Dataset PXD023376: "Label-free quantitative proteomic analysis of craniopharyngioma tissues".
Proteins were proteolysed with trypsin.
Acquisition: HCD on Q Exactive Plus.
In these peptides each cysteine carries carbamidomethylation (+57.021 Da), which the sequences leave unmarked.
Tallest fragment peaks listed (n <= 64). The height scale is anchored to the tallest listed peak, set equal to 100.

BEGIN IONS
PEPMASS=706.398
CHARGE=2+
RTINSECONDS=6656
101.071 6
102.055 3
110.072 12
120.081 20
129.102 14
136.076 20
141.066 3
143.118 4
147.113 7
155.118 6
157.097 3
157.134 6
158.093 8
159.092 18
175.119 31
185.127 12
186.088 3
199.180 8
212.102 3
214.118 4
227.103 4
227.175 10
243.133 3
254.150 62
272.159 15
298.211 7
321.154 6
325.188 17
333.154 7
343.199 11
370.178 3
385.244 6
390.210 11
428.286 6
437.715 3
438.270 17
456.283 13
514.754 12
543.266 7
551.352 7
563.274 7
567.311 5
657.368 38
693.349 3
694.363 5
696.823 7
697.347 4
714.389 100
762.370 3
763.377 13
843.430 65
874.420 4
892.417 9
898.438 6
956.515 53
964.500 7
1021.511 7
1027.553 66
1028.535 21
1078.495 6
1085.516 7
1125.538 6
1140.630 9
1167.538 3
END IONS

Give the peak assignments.
175.119 y(1)
390.210 y(3)
657.368 y(6)
714.389 y(7)
843.430 y(8)
956.515 y(9)
1027.553 y(10)
1140.630 y(11)
272.159 b(3)
385.244 b(4)
456.283 b(5)
158.093 y(1)-NH3
141.066 b(2)-H2O
254.150 b(3)-H2O
438.270 b(5)-H2O
551.352 b(6)-H2O
428.286 a(5)
157.134 int(LA-CO)
185.127 int(LA)
199.180 int(LL-CO)
212.102 int(GPG)
227.175 int(LL)
243.133 int(LE)
298.211 int(LLA)
325.188 int(GPGL)
101.071 immonium Q
102.055 immonium E

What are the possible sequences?
GTLLALEGPGLSQR (99%)

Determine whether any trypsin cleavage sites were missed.
No site was missed.

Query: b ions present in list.
b3, b4 and b5.

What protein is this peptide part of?
Thrombospondin-2 (THBS2, P35442), residues 98 to 111.

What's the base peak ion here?
m/z 714.389 corresponds to y(7), i.e. the last 7 residues (GPGLSQR), charge 1+.